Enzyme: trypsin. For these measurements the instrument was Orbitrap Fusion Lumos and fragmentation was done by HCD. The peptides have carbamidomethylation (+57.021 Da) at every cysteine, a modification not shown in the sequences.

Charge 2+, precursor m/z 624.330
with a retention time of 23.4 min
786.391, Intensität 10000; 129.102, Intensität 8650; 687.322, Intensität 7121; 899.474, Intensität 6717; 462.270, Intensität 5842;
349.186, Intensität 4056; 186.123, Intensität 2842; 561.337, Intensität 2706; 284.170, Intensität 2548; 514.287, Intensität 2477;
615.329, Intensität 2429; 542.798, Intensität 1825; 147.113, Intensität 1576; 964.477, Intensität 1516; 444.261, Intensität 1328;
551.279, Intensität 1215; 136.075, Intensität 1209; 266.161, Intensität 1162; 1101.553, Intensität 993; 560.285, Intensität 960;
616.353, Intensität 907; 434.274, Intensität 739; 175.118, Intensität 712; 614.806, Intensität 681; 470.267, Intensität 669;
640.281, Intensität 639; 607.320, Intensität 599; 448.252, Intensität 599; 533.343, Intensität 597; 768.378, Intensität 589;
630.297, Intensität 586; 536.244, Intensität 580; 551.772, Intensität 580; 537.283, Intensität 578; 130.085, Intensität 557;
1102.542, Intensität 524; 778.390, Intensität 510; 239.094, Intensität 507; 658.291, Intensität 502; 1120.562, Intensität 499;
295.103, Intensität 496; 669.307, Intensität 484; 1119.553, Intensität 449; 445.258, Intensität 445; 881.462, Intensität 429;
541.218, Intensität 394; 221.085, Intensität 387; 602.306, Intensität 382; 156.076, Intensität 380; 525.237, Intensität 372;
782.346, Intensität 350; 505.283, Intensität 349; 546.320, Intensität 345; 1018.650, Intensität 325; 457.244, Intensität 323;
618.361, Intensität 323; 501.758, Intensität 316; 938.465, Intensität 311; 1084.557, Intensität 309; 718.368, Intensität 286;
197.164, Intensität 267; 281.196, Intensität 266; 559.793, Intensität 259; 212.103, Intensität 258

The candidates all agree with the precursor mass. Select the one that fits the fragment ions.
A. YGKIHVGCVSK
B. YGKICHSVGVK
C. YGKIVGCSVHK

(C)
Matched ions (b and y): 9 for A, 9 for B and 17 for C.

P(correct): 99%
Labelled peaks: 147.113 is y1, 284.170 is y2, 470.267 is y4, 630.297 is y5, 687.322 is y6, 786.391 is y7, 899.474 is y8, 514.287 is y9(2+), 542.798 is y10(2+), 349.186 is b3, 462.270 is b4, 561.337 is b5, 618.361 is b6, 778.390 is b7, 964.477 is b9, 1101.553 is b10, 551.279 is b10(2+), 129.102 is y1-18, 130.085 is y1-17, 266.161 is y2-18, 669.307 is y6-18, 768.378 is y7-18, 881.462 is y8-18, 505.283 is y9-18(2+), 444.261 is b4-18, 434.274 is a4, 533.343 is a5, 615.329 is parent-18(2+), 186.123 is internal GK, 136.075 is imm(Y)